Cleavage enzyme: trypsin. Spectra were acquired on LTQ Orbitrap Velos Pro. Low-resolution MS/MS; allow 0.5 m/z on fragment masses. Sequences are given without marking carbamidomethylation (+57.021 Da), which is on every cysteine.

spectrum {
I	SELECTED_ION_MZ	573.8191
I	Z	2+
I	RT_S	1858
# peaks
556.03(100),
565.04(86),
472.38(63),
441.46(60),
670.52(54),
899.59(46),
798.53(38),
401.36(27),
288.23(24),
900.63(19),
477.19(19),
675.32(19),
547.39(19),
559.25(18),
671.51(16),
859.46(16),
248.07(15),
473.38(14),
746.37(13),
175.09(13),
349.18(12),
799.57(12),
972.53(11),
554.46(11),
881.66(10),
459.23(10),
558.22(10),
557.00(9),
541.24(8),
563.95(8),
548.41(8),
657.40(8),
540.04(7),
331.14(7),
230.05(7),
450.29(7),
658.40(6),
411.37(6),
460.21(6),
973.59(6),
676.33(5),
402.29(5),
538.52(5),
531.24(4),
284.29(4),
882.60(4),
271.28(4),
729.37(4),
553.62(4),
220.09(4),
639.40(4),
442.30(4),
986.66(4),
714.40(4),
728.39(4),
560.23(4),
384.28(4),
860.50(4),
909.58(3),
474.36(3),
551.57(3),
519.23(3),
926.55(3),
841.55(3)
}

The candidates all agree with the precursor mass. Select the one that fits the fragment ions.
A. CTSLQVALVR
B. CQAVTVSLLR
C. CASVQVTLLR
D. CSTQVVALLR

Answer D: CSTQVVALLR. Series b and y, matched ions: 6 for A, 9 for B, 8 for C and 16 for D.

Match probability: 0.99
Fragment assignments: 565.04 = p-H2O++, 472.38 = y4, 441.46 = y8-H2O++, 670.52 = y6, 899.59 = y8, 798.53 = y7, 401.36 = y3, 288.23 = y2, 900.63 = y8 iso1, 477.19 = b4, 675.32 = b6, 559.25 = b5-NH3, 671.51 = y6 iso1, 859.46 = b8, 248.07 = b2, 473.38 = y4 iso1, 746.37 = b7, 175.09 = y1, 349.18 = b3, 799.57 = y7 iso1, 972.53 = b9, 554.46 = y5-NH3, 881.66 = y8-H2O, 459.23 = b4-H2O, 558.22 = b5-H2O, 657.40 = b6-H2O, 331.14 = b3-H2O, 230.05 = b2-H2O, 450.29 = y8++, 973.59 = b9 iso1, 676.33 = b6 iso1, 402.29 = y3 iso1, 271.28 = y2-NH3, 729.37 = b7-NH3, 220.09 = a2, 986.66 = y9, 728.39 = b7-H2O, 560.23 = b5-NH3 iso1, 384.28 = y3-NH3, 860.50 = b8 iso1, 841.55 = b8-H2O